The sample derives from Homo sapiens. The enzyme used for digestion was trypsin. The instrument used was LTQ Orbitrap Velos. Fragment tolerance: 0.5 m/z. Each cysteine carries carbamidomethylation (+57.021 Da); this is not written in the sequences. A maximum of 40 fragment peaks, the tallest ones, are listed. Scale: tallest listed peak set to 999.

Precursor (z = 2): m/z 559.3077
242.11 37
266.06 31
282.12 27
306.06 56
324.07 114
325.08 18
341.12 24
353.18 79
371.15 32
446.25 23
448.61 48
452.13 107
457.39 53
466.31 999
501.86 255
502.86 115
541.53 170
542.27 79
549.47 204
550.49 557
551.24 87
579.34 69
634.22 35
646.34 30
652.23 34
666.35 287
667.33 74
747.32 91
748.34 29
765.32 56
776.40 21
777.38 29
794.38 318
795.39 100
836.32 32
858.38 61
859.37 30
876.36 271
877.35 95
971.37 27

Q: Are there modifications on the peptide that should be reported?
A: Yes, it has a heavy SILAC label on R10.

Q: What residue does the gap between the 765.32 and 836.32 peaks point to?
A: The step is 71.00; alanine (A) has residue mass 71.04 and matches it.

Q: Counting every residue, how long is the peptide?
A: The peptide is 10 residues long.

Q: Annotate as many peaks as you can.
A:
282.12 y2
306.06 b3-18
324.07 b3
353.18 y3
452.13 b4
466.31 y4
501.86 y9^2
550.49 prec-18^2
579.34 y5
634.22 b6-18
652.23 b6
666.35 y6
667.33 y6 13C
747.32 b7-18
765.32 b7
776.40 y7-18
777.38 y7-17
794.38 y7
795.39 y7 13C
836.32 b8

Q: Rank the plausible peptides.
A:
1. DAHQSLLATR[+6.0201]	very strong

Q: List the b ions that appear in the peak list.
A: b3, b4, b6, b7 and b8.

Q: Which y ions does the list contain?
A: y2, y3, y4, y5, y6, y7 and y9.

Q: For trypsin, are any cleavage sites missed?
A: The peptide contains none.

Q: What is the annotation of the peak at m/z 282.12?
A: That's y2 at m/z 282.12, in other words the last 2 residues (TR), charge 1+.